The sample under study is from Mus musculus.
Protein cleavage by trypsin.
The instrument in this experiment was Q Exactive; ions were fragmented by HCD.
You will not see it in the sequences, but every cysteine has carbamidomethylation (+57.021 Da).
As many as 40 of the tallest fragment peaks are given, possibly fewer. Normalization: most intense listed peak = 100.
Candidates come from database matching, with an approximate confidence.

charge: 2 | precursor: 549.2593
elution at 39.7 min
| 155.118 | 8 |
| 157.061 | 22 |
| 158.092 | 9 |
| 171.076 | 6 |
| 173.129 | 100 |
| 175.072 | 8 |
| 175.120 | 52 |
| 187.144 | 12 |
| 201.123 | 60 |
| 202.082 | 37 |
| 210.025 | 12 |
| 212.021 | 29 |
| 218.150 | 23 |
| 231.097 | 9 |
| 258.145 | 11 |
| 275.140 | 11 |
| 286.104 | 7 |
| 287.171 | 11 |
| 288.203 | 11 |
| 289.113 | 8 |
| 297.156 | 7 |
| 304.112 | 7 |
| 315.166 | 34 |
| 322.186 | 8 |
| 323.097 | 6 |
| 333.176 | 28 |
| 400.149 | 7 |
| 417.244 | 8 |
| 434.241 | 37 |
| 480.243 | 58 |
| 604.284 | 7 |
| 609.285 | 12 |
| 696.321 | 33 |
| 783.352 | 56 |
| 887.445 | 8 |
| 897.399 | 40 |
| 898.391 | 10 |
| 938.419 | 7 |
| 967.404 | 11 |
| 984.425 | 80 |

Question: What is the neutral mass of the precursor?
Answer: The value is 1096.504 Da, the product of (m/z − 1.00728) and 2.

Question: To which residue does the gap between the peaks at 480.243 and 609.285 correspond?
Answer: They sit 129.042 apart, and that matches glutamate (E) (residue mass 129.043).

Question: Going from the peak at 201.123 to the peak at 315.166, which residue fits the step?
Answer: Taking the difference yields 114.043, in agreement with asparagine (N), residue mass 114.043.

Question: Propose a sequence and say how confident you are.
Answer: {"ISNSSEFS(fo)AK": "fairly confident"}

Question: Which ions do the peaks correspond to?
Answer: a2 = 173.13 | y9 = 984.43 | b2 = 201.12 | y4 = 480.24 | y7 = 783.35 | y8 = 897.40 | SN internal = 202.08 | b3 = 315.17 | y6 = 696.32 | y3 = 333.18 | y2 = 218.15 | SS-H2O internal = 157.06 | y5 = 609.29 | y9-NH3 = 967.40 | a3 = 287.17 | SNS internal = 289.11 | SS internal = 175.07 | SSE-H2O internal = 286.10 | b3-H2O = 297.16 | SSE internal = 304.11

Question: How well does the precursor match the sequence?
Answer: Error in ppm: +0.3 (calculated m/z 549.2591).

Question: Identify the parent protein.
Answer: Pleckstrin and Sec7 domain containing 3 (Psd3, Q8C0E9), residues 41 to 50.

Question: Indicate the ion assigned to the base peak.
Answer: m/z 173.129 is due to a2, that is, the first 2 residues (IS), charge 1+, minus CO.